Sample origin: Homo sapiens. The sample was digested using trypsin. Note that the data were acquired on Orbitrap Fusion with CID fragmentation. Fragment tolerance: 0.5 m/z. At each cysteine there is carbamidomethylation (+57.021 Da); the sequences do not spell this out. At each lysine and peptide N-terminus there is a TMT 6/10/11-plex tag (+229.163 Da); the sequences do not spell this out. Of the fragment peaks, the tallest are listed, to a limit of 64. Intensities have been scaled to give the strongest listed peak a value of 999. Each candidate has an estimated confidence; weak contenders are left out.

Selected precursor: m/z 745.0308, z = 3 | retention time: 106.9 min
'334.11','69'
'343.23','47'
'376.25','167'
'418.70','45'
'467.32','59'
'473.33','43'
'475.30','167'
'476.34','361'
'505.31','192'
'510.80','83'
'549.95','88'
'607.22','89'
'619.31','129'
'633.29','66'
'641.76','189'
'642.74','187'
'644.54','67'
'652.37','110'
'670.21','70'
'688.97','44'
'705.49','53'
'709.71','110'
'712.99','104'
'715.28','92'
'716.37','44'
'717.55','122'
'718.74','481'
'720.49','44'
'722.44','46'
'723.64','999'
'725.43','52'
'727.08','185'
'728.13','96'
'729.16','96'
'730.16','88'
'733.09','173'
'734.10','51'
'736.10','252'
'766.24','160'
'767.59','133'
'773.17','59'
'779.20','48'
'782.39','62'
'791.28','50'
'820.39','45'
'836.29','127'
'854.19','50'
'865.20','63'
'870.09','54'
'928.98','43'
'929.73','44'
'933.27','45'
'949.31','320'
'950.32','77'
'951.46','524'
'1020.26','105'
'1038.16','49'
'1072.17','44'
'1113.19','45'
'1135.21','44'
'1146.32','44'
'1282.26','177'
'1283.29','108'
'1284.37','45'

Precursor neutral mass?
2232.071 Da, from (m/z − 1.00728) × 3.

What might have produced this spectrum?
ASDFEGIADM(+15.99)PSDFEK
Assignment confidence: 0.99

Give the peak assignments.
376.25 y1, 475.30 a3 or b7^2+, 476.34 y6^2+, 505.31 y2, 510.80 b8^2+, 549.95 y7^2+, 607.22 y8^2+, 641.76 b10^2+, 652.37 y3, 718.74 y11-18^2+, 767.59 y4, 779.20 b5, 782.39 b13-18^2+, 791.28 b13^2+, 836.29 b6, 949.31 b7, 950.32 b7 isotope, 951.46 y6, 1020.26 b8

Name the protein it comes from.
5'-3' exoribonuclease 2 (XRN2, Q9H0D6), residues 572 to 587.

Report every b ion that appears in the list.
b5, b6, b7, b8, b10 and b13.

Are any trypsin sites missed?
No.